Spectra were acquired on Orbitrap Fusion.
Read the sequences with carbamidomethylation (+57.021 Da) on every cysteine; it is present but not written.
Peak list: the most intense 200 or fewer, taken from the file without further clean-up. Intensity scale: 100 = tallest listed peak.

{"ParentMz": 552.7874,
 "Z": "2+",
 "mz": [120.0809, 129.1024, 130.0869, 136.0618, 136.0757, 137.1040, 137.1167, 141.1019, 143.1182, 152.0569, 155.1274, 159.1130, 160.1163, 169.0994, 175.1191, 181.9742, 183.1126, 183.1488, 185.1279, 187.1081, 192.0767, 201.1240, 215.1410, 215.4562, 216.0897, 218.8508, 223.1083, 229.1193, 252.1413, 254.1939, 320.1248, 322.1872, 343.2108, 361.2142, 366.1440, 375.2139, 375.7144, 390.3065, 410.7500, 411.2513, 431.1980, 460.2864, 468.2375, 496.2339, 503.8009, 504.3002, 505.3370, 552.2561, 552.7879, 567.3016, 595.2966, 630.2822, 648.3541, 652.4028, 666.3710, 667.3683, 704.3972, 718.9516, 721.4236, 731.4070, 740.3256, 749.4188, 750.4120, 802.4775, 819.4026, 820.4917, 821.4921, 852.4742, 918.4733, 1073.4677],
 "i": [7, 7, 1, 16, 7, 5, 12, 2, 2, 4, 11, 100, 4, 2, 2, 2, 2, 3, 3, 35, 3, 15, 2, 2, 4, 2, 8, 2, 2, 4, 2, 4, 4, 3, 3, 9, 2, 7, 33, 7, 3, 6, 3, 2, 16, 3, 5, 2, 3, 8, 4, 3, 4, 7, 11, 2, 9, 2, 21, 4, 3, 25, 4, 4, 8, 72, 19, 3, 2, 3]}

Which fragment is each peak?
immonium F: 120.0809
y1-H2O: 137.1167
y1: 155.1274
a2: 159.1130
a2 13C: 160.1163
b2-H2O: 169.0994
b2: 187.1081
int DK[+8.0142]: 252.1413
y2: 254.1939
y6-H3PO4(2+): 361.2142
int VVS[+79.9663]: 366.1440
y3: 390.3065
y7-H3PO4(2+): 410.7500
y7-H3PO4(2+) 13C: 411.2513
y8-H3PO4(2+): 460.2864
precursor-H3PO4(2+): 503.8009
precursor-H3PO4(2+) 13C: 504.3002
y4: 505.3370
precursor(2+): 552.7879
y5: 652.4028
y6-H3PO4: 721.4236
y6: 819.4026
y7-H3PO4: 820.4917
y7-H3PO4 13C: 821.4921
b8-H3PO4: 852.4742
y7: 918.4733

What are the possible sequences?
#1 SVVS[+79.9663]FDK[+8.0142]VK[+8.0142] (99%)

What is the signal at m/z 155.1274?
The ion y1 gives the peak at m/z 155.1274; it corresponds to the last residue (K), charge 1+.

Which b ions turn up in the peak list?
b2.